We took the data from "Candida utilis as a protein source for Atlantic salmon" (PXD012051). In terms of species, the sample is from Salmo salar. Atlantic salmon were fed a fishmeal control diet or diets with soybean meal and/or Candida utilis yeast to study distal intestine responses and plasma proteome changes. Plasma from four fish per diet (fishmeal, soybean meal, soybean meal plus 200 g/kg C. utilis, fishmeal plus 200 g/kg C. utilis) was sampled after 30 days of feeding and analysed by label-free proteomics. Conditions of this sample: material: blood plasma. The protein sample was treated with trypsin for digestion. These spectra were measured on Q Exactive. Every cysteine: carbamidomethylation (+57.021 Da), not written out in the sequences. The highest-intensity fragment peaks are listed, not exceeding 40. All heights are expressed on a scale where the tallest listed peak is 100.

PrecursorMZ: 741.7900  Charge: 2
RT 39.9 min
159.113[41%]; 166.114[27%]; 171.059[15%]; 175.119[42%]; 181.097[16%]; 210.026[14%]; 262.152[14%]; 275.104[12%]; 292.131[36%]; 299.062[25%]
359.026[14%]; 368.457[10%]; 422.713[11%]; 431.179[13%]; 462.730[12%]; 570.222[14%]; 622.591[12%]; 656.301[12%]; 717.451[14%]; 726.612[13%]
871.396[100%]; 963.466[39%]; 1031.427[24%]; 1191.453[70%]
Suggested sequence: YQCCPGYYESR (prob. 0.99)
Mods: only the fixed ones
Mass error: -3.3 ppm
Bond coverage: 5 of 10
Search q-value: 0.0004
Precursor neutral mass: 1481.565 Da
Order taken from the database: Y1-Q2, P5-E9
Peak assignments: 871.40 y7; 1191.45 y9; 175.12 y1; 292.13 b2; 1031.43 y8; 262.15 y2; 275.10 b2-NH3